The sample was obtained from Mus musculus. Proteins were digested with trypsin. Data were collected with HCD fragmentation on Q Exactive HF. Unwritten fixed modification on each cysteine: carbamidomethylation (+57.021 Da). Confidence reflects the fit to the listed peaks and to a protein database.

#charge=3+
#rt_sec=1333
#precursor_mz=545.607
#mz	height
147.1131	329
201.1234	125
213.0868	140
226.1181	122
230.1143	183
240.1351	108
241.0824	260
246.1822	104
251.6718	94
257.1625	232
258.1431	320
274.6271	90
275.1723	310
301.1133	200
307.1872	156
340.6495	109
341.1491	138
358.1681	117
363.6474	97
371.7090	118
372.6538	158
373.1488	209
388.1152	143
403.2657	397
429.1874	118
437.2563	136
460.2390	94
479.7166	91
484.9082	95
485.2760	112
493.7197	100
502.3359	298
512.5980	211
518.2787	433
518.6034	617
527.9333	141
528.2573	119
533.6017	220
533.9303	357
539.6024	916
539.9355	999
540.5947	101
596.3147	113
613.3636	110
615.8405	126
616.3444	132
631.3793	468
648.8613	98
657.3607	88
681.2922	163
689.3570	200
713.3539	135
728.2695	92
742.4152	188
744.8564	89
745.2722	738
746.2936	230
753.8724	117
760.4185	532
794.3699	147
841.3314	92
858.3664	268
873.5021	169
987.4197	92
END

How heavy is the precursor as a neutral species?
Mass (neutral) 1633.799 Da, computed as (m/z − 1.00728) × 3.

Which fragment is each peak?
- 147.1131: y1 +K
- 275.1723: y2 +Q
- 403.2657: y3 +K
- 502.3359: y4 +V
- 251.6718: y4++
- 631.3793: y5 +E
- 760.4185: y6 +E
- 873.5021: y7 +L
- 437.2563: y7++
- 615.8405: y10++ +NKD
- 689.3570: y11++ +M(ox)
- 753.8724: y12++ +E
- 744.8564: b12++
- 257.1625: y2-H2O
- 258.1431: y2-NH3
- 613.3636: y5-H2O
- 307.1872: y5-H2O++
- 742.4152: y6-H2O
- 371.7090: y6-H2O++
- 657.3607: y11-CH4SO++
- 241.0824: b2-NH3
- 341.1491: b3-CH4SO
- 388.1152: b3-NH3
- 372.6538: b6-H2O++
- 373.1488: b6-NH3++
- 858.3664: b7-NH3
- 987.4197: b8-NH3
- 493.7197: b8-H2O++
- 230.1143: a2
- 539.6024: precursor-H2O+++
- 539.9355: precursor-NH3+++
- 485.2760: int(EVKQ)
- 616.3444: y10++ iso1

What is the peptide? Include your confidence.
{"QEM(ox)NKDLEEVKQK": "very strong, 99%"}

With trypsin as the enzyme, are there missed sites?
2, namely after K5 and K11.

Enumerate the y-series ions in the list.
y1, y2, y3, y4, y5, y6, y7, y10, y11 and y12.